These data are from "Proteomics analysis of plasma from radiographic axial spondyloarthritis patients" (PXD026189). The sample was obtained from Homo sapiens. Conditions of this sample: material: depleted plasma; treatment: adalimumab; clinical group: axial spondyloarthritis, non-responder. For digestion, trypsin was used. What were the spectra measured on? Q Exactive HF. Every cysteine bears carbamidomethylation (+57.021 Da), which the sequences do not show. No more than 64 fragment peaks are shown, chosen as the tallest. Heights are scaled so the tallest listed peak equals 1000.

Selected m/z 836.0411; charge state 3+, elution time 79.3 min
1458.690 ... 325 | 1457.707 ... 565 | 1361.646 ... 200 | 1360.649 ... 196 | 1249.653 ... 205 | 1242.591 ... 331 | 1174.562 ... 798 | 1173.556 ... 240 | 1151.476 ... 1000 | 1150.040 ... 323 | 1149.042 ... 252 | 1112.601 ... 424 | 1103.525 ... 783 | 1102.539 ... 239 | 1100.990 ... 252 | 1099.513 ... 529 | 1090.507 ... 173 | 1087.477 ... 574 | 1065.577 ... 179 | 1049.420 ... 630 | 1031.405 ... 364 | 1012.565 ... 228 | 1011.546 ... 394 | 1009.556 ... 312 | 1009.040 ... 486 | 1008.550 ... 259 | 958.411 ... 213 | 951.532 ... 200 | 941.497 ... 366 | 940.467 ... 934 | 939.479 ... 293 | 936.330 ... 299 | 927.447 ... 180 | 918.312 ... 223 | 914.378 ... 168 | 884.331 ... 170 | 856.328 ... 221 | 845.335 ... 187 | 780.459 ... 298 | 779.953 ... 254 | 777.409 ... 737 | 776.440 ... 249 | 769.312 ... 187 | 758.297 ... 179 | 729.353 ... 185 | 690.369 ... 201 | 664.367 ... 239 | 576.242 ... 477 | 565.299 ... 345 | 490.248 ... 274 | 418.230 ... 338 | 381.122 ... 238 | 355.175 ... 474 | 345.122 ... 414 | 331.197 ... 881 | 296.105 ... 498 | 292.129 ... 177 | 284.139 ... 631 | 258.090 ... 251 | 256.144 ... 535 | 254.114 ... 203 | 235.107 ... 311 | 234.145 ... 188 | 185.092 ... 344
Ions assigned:
490.248,y4
690.369,y6 +TV
777.409,y7 +S
940.467,y8 +Y
1103.525,y9 +Y
1174.562,y10 +A
1360.649,y11 +W
1457.707,y12 +P
729.353,y12²⁺
936.330,b10
1049.420,b11 +I
758.297,b9-H2O
918.312,b10-H2O
1031.405,b11-H2O
355.175,PWA internal
1361.646,y11 13C
Interpretation: SGAGTEDSACIPWAYYSTVDQ[Deamidated]VK, 85% or other, 15%
Precursor mass error: +0.4 ppm
Share of listed intensity explained: 31%
Backbone bonds with an ion: 9 of 22
Protein's organism: Homo sapiens